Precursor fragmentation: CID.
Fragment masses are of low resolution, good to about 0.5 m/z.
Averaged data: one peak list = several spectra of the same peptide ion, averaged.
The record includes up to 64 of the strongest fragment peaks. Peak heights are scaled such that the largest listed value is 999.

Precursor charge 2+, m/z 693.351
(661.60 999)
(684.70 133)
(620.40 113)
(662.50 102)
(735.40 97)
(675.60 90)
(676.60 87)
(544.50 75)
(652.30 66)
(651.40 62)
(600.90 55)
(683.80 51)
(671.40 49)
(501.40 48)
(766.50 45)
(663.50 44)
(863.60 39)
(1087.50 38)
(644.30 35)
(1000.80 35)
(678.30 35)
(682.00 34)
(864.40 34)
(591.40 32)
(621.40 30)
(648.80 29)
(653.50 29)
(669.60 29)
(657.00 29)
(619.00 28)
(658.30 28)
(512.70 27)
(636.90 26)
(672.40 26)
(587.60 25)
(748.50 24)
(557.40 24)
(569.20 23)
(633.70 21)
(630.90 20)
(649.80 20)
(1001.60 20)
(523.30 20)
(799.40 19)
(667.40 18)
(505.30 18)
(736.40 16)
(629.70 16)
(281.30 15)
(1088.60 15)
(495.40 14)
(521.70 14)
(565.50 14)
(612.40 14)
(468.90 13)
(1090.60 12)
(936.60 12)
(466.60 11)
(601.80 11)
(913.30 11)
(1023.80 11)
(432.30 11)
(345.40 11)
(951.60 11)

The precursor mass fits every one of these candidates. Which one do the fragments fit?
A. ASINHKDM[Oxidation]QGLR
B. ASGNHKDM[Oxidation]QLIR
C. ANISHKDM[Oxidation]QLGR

ANISHKDM[Oxidation]QLGR, listed as C. For the b and y ions, the match counts are 13 for A, 2 for B and 15 for C.

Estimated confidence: 99%
Fragment assignments:
684.70  precursor-H2O++
620.40  y5
735.40  y6
544.50  y9++
651.40  b6
600.90  y10++
766.50  b7
863.60  y7
621.40  y5 M+1
748.50  b7-H2O
736.40  y6 M+1